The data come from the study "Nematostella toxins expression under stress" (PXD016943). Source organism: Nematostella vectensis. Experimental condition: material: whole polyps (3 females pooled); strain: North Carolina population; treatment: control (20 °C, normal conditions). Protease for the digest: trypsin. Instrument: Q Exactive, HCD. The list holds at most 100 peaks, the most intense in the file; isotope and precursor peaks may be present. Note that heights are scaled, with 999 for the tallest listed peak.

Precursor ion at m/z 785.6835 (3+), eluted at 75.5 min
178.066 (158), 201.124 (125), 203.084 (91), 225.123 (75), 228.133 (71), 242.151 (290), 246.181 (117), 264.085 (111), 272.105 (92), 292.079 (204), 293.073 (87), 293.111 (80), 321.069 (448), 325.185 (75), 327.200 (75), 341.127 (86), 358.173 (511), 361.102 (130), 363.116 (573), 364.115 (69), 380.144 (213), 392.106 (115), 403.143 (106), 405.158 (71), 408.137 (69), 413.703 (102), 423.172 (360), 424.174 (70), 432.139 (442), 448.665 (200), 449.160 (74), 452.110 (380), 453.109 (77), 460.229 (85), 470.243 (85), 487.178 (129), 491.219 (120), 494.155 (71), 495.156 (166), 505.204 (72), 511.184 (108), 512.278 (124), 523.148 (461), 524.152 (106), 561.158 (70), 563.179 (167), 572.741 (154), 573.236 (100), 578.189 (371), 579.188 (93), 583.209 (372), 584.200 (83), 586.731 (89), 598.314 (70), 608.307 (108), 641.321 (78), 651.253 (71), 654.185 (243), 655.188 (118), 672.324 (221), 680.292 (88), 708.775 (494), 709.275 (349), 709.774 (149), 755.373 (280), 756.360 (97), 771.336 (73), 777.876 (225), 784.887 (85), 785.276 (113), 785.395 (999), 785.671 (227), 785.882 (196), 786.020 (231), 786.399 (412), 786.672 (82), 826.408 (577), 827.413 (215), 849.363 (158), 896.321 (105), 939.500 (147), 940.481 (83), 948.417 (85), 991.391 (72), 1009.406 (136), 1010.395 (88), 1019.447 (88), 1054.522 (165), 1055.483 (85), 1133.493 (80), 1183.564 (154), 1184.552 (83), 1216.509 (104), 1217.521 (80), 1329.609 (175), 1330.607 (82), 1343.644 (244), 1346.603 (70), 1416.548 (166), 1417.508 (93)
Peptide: C[Pyro-carbamidomethyl]KQEDHDLYEDIANEHEVK
Confidence: 75%
Marked peaks: y_7 (826.408), b_11^2 (708.775), b_11^2 iso1 (709.275), y_6 (755.373), y_7 iso1 (827.413), b_7^2 (448.665), y_11-NH3 (1329.609), b_11 (1416.548), y_9 (1054.522), y_10 (1183.564), b_11^2 iso2 (709.774), y_8 (939.500), b_8 (1009.406), y_4 (512.278), y_2 (246.181), b_7 (896.321), y_7^2 (413.703), b_2 (272.105), b_9^2 (586.731), y_8^2 (470.243), y_11-NH3 iso1 (1330.607), y_5 (641.321), b_8-H2O (991.391), b_8^2 (505.204), b_10^2 (651.253), y_11 (1346.603), internal-YED (408.137)